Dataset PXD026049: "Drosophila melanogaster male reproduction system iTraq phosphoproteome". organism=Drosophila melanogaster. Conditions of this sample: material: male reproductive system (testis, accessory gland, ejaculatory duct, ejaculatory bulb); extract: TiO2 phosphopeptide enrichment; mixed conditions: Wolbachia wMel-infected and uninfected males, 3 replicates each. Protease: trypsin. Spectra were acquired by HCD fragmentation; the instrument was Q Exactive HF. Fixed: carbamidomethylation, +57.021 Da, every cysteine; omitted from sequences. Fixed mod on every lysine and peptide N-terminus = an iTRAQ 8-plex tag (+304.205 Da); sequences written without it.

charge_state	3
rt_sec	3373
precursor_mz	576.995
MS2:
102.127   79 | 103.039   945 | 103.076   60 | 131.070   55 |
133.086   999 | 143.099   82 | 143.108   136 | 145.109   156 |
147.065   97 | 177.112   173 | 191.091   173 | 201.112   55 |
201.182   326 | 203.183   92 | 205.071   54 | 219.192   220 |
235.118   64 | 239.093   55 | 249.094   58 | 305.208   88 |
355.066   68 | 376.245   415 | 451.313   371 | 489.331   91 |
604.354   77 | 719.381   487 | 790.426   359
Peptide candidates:
  ALDDAINNFK 99%
Chemical formula: C63[13C]14H125N19[15N]2O23
Explained intensity: 32%
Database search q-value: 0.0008
Order not fixed by the main ion series: I6-F9
Matched peaks: 305.208 (tag ion), 376.245 (b_1+), 451.313 (y_1+), 489.331 (b_2+), 604.354 (b_3+), 719.381 (b_4+), 790.426 (b_5+)